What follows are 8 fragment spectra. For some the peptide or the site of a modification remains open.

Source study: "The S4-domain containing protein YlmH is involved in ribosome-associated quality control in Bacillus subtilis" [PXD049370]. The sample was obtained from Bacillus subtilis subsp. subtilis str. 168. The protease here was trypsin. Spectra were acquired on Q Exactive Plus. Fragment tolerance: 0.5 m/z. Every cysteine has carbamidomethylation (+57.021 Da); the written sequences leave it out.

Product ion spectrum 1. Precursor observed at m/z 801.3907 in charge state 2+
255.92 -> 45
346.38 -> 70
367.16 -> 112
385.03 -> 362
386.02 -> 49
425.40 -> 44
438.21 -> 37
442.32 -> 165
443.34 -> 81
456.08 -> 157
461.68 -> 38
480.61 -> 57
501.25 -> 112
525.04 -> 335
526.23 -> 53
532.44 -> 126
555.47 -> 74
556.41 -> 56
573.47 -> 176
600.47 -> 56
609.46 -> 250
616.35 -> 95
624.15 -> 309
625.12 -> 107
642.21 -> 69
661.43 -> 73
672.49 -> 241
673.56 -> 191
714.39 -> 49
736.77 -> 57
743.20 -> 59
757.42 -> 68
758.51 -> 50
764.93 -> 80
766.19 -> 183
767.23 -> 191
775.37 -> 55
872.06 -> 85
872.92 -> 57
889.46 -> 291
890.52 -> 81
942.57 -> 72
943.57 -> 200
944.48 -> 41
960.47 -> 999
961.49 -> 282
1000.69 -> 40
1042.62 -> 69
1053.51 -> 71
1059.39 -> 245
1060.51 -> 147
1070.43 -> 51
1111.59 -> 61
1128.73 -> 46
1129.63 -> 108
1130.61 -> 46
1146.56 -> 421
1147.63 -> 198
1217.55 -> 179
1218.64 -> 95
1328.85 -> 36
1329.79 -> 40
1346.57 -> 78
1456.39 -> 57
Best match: [Formyl]-QVEASVANNEADKAK (very likely)
Molecular formula: C65H108N20O27 | Intensity explained: 66% | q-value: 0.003 | Order not shown by the fragments: Q1-V2, A11-D12, K13-K15
Assignments:
| m/z | ion |
|---|---|
| 255.92 | b2 |
| 346.38 | y3 |
| 367.16 | b3-H2O |
| 385.03 | b3 |
| 386.02 | b3 iso1 |
| 438.21 | b4-H2O |
| 456.08 | b4 |
| 480.61 | y9²⁺ |
| 525.04 | b5-H2O |
| 532.44 | y5 |
| 609.46 | y12²⁺ |
| 624.15 | b6-H2O |
| 642.21 | b6 |
| 661.43 | y6 |
| 757.42 | y7-H2O |
| 775.37 | y7 |
| 889.46 | y8 |
| 890.52 | y8 iso1 |
| 942.57 | y9-H2O |
| 960.47 | y9 |
| 961.49 | y9 iso1 |
| 1053.51 | b10-NH3 |
| 1059.39 | y10 |
| 1060.51 | y10 iso1 |
| 1070.43 | b10 |
| 1129.63 | y11-NH3 |
| 1130.61 | y11-NH3 iso1 |
| 1146.56 | y11 |
| 1147.63 | y11 iso1 |
| 1217.55 | y12 |
| 1218.64 | y12 iso1 |
| 1346.57 | y13 |

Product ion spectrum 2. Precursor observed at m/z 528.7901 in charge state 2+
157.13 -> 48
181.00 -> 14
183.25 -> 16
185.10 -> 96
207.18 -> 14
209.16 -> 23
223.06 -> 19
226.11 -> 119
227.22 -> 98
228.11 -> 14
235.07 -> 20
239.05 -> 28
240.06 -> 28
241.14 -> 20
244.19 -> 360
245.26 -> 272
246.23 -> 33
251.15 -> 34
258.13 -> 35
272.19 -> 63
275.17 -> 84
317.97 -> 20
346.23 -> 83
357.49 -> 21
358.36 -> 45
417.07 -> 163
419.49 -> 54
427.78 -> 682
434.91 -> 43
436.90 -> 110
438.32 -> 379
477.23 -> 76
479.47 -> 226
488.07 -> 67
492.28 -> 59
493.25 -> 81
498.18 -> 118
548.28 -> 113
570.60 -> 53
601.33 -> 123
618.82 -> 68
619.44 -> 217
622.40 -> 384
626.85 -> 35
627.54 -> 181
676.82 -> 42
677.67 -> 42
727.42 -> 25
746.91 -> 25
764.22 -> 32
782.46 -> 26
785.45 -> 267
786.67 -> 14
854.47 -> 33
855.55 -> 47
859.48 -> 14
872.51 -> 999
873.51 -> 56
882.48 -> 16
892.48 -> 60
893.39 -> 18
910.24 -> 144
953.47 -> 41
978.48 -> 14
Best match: ALSYLAYQK (near certain)
Molecular formula: C50H77N11O14 | Intensity explained: 66% | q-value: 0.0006 | Order not shown by the fragments: Q8-K9
Assignments:
| m/z | ion |
|---|---|
| 157.13 | a2 |
| 185.10 | b2 |
| 244.19 | a3 |
| 258.13 | y2-NH3 |
| 272.19 | b3 |
| 275.17 | y2 |
| 417.07 | b4-H2O |
| 427.78 | y7-H2O²⁺ |
| 436.90 | y7²⁺ |
| 438.32 | y3 |
| 492.28 | y4-NH3 |
| 493.25 | y8²⁺ |
| 548.28 | b5 |
| 601.33 | b6-H2O |
| 619.44 | b6 |
| 622.40 | y5 |
| 782.46 | b7 |
| 785.45 | y6 |
| 854.47 | y7-H2O |
| 855.55 | y7-NH3 |
| 872.51 | y7 |
| 873.51 | y7 iso1 |
| 892.48 | b8-H2O |

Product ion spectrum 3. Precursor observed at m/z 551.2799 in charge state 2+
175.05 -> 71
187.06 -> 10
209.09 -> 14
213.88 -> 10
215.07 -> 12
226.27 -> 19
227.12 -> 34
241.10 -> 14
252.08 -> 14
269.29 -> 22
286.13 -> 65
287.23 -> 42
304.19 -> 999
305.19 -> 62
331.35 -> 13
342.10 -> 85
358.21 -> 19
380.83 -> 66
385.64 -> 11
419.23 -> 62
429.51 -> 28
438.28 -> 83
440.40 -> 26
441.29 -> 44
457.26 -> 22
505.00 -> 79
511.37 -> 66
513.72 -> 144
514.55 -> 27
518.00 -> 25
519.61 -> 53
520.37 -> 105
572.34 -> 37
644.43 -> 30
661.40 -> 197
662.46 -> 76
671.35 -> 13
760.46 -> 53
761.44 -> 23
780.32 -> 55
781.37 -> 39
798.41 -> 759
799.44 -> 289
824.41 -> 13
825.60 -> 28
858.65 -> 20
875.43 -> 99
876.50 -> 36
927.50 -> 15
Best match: [Formyl]-VVDVNKDER (very likely)
Molecular formula: C45H76N14O18 | Intensity explained: 75% | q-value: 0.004 | Order not shown by the fragments: V1-V2, N5-K6
Assignments:
| m/z | ion |
|---|---|
| 175.05 | y1 |
| 227.12 | b2 |
| 286.13 | y2-H2O |
| 304.19 | y2 |
| 342.10 | b3 |
| 380.83 | y6²⁺ |
| 419.23 | y3 |
| 438.28 | y7²⁺ |
| 441.29 | b4 |
| 661.40 | y5 |
| 662.46 | y5 iso1 |
| 760.46 | y6 |
| 761.44 | y6 iso1 |
| 780.32 | b7-H2O |
| 798.41 | b7 |
| 799.44 | b7 iso1 |
| 875.43 | y7 |
| 876.50 | y7 iso1 |
| 927.50 | b8 |

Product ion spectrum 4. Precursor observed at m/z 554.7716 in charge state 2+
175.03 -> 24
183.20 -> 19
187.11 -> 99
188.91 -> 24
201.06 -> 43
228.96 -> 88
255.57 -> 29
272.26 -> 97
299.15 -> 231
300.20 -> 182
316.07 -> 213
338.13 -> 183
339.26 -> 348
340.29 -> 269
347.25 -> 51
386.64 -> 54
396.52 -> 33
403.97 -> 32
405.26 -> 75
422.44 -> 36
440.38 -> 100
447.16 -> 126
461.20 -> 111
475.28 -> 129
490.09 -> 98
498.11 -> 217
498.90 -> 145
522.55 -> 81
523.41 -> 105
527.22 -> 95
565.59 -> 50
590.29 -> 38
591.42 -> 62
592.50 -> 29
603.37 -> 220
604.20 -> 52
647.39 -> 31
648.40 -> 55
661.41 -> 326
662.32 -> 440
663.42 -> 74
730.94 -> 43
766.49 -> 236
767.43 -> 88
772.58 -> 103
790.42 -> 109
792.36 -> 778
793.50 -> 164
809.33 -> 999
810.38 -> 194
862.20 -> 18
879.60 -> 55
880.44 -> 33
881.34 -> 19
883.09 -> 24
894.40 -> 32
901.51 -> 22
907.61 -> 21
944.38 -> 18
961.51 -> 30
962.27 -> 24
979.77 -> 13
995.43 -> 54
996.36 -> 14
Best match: LWM[Oxidation]AEN[Deamidated]TVK (likely)
Assignments:
| m/z | ion |
|---|---|
| 272.26 | a2 |
| 347.25 | y3 |
| 405.26 | y7²⁺ |
| 447.16 | b3 |
| 498.11 | y8²⁺ |
| 591.42 | y5 |
| 592.50 | y5 iso1 |
| 647.39 | b5 |
| 662.32 | y6 |
| 663.42 | y6 iso1 |
| 792.36 | y7-NH3 |
| 793.50 | y7-NH3 iso1 |
| 809.33 | y7 |
| 810.38 | y7 iso1 |
| 944.38 | b8-H2O |
| 995.43 | y8 |
| 996.36 | y8 iso1 |

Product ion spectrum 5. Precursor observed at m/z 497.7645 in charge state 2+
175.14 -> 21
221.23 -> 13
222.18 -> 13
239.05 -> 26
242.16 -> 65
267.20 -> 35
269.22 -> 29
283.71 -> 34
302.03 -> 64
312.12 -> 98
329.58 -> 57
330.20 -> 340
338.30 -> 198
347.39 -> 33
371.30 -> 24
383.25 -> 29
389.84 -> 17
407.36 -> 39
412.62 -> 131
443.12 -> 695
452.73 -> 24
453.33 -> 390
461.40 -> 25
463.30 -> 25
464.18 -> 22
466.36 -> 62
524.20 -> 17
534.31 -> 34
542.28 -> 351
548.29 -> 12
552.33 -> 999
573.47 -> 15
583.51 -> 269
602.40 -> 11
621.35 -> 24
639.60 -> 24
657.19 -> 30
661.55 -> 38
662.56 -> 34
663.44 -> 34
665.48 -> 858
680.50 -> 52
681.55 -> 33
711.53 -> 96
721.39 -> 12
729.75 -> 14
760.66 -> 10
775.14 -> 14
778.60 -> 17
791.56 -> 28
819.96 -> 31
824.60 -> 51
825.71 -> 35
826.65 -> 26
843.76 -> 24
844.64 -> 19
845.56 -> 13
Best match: [Formyl]-STIIVDYR (very likely)
Molecular formula: C44H71N11O15 | Intensity explained: 69% | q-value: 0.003 | Order not shown by the fragments: S1-I3
Assignments:
| m/z | ion |
|---|---|
| 175.14 | y1 |
| 312.12 | b3-H2O |
| 330.20 | b3 |
| 338.30 | y2 |
| 443.12 | b4 |
| 453.33 | y3 |
| 534.31 | y4-H2O |
| 542.28 | b5 |
| 552.33 | y4 |
| 665.48 | y5 |

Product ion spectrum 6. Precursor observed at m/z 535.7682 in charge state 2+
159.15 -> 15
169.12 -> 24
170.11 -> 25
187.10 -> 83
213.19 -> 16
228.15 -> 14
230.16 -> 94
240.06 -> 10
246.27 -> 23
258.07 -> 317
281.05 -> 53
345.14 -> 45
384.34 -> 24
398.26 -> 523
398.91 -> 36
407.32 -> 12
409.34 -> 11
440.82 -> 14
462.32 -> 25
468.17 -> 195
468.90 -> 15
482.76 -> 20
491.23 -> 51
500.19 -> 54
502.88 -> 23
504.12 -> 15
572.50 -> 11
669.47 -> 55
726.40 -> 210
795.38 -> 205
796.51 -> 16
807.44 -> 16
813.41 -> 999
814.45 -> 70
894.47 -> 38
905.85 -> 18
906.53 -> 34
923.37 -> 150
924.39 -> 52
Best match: AWSGPYYVK (near certain)
Molecular formula: C53H71N11O13 | Intensity explained: 77% | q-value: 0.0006 | Order not shown by the fragments: P5-Y7
Assignments:
| m/z | ion |
|---|---|
| 228.15 | y2-H2O |
| 230.16 | a2 |
| 240.06 | b2-H2O |
| 246.27 | y2 |
| 258.07 | b2 |
| 345.14 | b3 |
| 398.26 | y7-H2O²⁺ |
| 491.23 | y8-H2O²⁺ |
| 500.19 | y8²⁺ |
| 669.47 | y5 |
| 726.40 | y6 |
| 795.38 | y7-H2O |
| 796.51 | y7-H2O iso1 |
| 813.41 | y7 |
| 814.45 | y7 iso1 |
| 906.53 | b8-H2O |
| 924.39 | b8 |

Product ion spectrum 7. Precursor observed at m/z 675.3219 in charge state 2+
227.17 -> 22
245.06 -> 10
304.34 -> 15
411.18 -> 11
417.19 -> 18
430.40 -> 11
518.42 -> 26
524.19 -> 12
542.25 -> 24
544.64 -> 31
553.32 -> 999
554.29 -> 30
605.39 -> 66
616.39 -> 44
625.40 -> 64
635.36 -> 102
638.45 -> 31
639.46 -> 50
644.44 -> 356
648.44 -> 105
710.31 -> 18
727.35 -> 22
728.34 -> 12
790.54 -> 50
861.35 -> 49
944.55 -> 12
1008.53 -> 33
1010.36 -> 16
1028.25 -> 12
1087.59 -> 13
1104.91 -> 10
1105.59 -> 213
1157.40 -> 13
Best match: [Acetyl]-TTPM[Oxidation]ANASTIER (likely)
Assignments:
| m/z | ion |
|---|---|
| 227.17 | b2-H2O |
| 518.42 | y4 |
| 542.25 | b5-H2O |
| 553.32 | y10²⁺ |
| 605.39 | y5 |
| 727.35 | b7-H2O |
| 790.54 | y7 |
| 861.35 | y8 |
| 1008.53 | y9 |
| 1105.59 | y10 |

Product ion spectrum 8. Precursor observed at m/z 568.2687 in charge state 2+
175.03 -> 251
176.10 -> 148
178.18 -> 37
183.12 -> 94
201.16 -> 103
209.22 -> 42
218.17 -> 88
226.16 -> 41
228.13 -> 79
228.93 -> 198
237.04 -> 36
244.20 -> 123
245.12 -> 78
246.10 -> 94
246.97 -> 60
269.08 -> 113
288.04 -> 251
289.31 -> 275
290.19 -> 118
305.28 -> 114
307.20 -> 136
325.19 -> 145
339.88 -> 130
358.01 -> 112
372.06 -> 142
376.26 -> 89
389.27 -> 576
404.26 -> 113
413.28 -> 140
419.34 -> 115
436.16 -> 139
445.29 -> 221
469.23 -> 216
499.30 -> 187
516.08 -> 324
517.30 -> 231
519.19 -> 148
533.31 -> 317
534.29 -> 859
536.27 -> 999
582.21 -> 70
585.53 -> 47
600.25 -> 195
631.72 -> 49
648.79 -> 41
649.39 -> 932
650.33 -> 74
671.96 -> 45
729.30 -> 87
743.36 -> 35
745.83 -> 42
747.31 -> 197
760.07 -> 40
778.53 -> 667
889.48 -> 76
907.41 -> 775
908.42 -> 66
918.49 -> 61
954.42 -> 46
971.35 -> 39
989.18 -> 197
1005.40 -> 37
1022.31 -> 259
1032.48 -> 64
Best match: LDQ[Deamidated]EIM[Oxidation]GNAK (near certain)
Molecular formula: C46H78N12O19S | Intensity explained: 52% | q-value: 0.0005 | Order not shown by the fragments: G7-N8, A9-K10
Assignments:
| m/z | ion |
|---|---|
| 201.16 | a2 or y2-NH3 |
| 218.17 | y2 |
| 228.93 | b2 |
| 325.19 | y6²⁺ |
| 358.01 | b3 |
| 389.27 | y4 |
| 469.23 | b4-H2O |
| 519.19 | y5-NH3 |
| 536.27 | y5 |
| 582.21 | b5-H2O |
| 600.25 | b5 |
| 649.39 | y6 |
| 650.33 | y6 iso1 |
| 729.30 | b6-H2O |
| 747.31 | b6 |
| 778.53 | y7 |
| 889.48 | y8-H2O |
| 907.41 | y8 |
| 908.42 | y8 iso1 |
| 918.49 | b8 |
| 971.35 | b9-H2O |
| 1005.40 | y9-NH3 |
| 1022.31 | y9 |